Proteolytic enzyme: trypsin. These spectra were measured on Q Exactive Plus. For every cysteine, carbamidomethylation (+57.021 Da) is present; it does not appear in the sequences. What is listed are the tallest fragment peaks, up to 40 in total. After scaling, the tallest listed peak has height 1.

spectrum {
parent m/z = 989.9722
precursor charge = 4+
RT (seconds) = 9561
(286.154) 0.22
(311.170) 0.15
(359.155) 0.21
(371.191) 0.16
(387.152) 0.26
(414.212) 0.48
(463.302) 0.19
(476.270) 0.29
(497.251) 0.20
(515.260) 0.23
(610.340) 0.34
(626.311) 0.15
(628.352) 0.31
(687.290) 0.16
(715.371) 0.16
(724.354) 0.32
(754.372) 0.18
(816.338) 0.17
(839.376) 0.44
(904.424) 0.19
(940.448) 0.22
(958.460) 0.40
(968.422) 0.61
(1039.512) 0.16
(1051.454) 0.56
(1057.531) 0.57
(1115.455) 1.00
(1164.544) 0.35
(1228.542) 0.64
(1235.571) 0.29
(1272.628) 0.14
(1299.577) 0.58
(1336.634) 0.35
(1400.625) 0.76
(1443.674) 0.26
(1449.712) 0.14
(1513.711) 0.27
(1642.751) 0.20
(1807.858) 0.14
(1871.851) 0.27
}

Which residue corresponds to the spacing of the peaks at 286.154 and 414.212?
The residue mass of glutamine (Q) is 128.059, which matches the gap of 128.058.

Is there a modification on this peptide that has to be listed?
Yes, as follows: oxidation on M26 and oxidation on M30.

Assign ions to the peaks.
| m/z | ion |
|---|---|
| 286.154 | b2+ |
| 359.155 | internal-TQE |
| 371.191 | internal-ELQ |
| 387.152 | internal-QEE |
| 414.212 | b3+ |
| 476.270 | y4+ |
| 497.251 | b4-H2O+ |
| 515.260 | b4+ |
| 715.371 | b6+ |
| 724.354 | y6+ |
| 839.376 | y7+ |
| 904.424 | y8-CH4SO+ |
| 940.448 | b8-H2O+ |
| 958.460 | b8+ |
| 968.422 | y8+ |
| 1039.512 | b9-H2O+ |
| 1051.454 | y9-CH4SO+ |
| 1057.531 | b9+ |
| 1115.455 | y9+ |
| 1164.544 | y10-CH4SO+ |
| 1228.542 | y10+ |
| 1235.571 | y11-CH4SO+ |
| 1299.577 | y11+ |
| 1336.634 | y12-CH4SO+ |
| 1400.625 | y12+ |
| 1443.674 | b12+ |
| 1449.712 | y13-CH4SO+ |
| 1513.711 | y13+ |
| 1642.751 | y14+ |
| 1807.858 | y16-CH4SO+ |
| 1871.851 | y16+ |

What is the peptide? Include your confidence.
WVQTLSDQVQEELQSSQVTQELTALM(ox)EDTM(ox)TEVK [almost certain, 99%]

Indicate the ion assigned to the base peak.
m/z 1115.455 is identified as y9+, representing the last 9 residues (MEDTMTEVK), charge 1+.

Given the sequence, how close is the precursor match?
+1.1 ppm, based on a calculated m/z of 989.9711.

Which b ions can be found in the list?
b2, b3, b4, b6, b8, b9 and b12.